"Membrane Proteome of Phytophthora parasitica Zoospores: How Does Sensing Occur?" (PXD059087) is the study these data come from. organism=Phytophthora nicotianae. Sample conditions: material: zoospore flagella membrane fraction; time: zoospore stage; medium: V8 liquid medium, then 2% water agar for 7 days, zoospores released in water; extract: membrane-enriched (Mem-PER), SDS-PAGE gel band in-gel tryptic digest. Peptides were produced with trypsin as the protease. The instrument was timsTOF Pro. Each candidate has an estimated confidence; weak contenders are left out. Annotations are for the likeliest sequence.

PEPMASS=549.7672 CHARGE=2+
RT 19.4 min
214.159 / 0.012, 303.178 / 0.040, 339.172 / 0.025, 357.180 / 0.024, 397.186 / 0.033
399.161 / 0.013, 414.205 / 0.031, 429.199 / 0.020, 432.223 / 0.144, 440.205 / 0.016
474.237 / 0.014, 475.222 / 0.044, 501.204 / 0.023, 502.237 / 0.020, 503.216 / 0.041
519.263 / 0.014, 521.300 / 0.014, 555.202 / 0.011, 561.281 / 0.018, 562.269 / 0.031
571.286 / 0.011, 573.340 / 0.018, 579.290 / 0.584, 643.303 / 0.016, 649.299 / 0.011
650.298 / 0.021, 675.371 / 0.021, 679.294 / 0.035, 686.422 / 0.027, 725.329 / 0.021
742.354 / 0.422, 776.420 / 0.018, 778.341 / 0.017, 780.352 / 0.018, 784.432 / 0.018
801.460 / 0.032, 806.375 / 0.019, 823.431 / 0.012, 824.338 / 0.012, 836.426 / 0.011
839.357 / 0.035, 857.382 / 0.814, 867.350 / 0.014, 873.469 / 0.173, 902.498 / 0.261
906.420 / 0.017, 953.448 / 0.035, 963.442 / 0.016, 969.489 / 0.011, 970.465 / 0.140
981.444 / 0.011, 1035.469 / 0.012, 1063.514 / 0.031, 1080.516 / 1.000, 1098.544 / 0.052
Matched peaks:
m/z 303.178: y2 +QR
m/z 432.223: y3 +E
m/z 579.290: y4 +F
m/z 742.354: y5 +Y
m/z 857.382: y6 +D
m/z 429.199: y6++
m/z 970.465: y7 +L
m/z 357.180: b3 +QLD
m/z 561.281: y4-H2O
m/z 562.269: y4-NH3
m/z 725.329: y5-NH3
m/z 953.448: y7-NH3
m/z 502.237: b4-H2O
m/z 503.216: b4-NH3
m/z 649.299: b5-H2O
m/z 778.341: b6-H2O
m/z 214.159: a2
Putative peptide: QLDYFEQR
How sure: almost certain
PTMs: none; Precursor mass error: +5.2 ppm; Share of listed intensity explained: 53%; Bond coverage: 6 of 7; Order not fixed by the main ion series: Q7-R8